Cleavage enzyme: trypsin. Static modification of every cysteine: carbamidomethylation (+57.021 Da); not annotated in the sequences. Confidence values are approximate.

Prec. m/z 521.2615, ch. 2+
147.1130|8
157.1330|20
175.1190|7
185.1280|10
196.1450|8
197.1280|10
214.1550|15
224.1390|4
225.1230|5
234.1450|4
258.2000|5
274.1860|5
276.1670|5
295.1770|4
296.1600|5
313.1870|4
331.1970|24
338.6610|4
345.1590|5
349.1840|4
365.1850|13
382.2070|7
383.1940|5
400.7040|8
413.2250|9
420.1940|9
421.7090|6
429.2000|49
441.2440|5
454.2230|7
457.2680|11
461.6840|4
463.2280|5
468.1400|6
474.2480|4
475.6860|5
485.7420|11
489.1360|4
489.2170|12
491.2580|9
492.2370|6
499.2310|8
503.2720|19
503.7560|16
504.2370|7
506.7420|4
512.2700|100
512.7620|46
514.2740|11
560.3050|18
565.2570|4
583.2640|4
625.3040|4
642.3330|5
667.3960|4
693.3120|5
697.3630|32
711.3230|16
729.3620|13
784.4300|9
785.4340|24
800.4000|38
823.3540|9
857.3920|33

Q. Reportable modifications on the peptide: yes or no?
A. No.

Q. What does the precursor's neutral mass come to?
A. The value is 1040.508 Da, the product of (m/z − 1.00728) and 2.

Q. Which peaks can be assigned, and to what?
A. 147.1130 is y1, 157.1330 is a2, 185.1280 is b2, 234.1450 is y2, 313.1870 is y3-H2O, 331.1970 is y3, 345.1590 is b3, 349.1840 is y6^2, 420.1940 is y7-H2O^2, 429.2000 is y7^2, 441.2440 is y4-H2O, 485.7420 is y8^2, 560.3050 is y5, 565.2570 is b5-H2O, 583.2640 is b5, 693.3120 is b6-H2O, 697.3630 is y6, 711.3230 is b6, 857.3920 is y7

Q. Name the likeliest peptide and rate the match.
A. {"AICHTQPSK": 0.99}